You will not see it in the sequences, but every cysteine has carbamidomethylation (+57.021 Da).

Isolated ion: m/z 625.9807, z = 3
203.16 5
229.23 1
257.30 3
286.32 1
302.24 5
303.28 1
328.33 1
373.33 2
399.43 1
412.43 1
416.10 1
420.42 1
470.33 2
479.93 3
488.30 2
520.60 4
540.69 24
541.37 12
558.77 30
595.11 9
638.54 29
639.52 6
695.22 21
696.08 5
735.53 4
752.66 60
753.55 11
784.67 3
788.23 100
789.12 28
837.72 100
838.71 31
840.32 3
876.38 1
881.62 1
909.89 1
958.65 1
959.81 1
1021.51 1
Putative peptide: AMVADLSDDEIWKLNR
Probability: 0.90
Mods: none | Molecular formula: C81H130N22O27S | Theoretical neutral mass: 1874.9196 Da | Bonds covered: 7 of 15 | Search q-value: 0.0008 | Neutral mass: 1874.920 Da
Identified fragments: 837.72 -> y14++ | 788.23 -> y13++ | 752.66 -> y12++ | 558.77 -> y14+++ | 638.54 -> y10++ | 695.22 -> y11++ | 595.11 -> y9++ | 203.16 -> b2 | 302.24 -> b3 | 479.93 -> y7++ | 373.33 -> b4 | 488.30 -> b5

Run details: The proteins had been digested by trypsin. The instrument was LTQ Orbitrap Velos. Fragment m/z values are accurate only to about 0.5.